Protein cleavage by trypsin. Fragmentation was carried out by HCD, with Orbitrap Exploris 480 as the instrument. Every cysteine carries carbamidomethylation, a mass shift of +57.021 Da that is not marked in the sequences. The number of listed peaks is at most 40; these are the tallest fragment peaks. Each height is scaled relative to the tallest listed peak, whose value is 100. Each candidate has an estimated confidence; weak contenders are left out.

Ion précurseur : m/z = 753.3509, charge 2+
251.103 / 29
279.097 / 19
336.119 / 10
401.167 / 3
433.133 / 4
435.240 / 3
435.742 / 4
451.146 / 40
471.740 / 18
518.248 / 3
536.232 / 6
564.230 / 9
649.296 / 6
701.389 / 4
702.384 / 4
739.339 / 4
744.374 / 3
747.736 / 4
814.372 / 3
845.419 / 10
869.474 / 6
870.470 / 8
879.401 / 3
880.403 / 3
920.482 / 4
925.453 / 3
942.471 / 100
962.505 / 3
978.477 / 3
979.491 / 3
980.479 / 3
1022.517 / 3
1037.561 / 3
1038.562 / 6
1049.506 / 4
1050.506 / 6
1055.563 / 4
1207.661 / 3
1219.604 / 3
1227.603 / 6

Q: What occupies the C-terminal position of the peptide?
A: K, lysine.

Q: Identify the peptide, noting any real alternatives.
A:
#1 DYGDIPPVMANEGK: 99%

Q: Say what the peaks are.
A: y9 = 942.471; b4 = 451.146; a2 = 251.103; b2 = 279.097; y9²⁺ = 471.740; b3 = 336.119; y8 = 845.419; b5 = 564.230; y12 = 1227.603; a5 = 536.232; y6 = 649.296; y10 = 1055.563; b4-H2O = 433.133

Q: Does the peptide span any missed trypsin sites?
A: Missed sites: 0.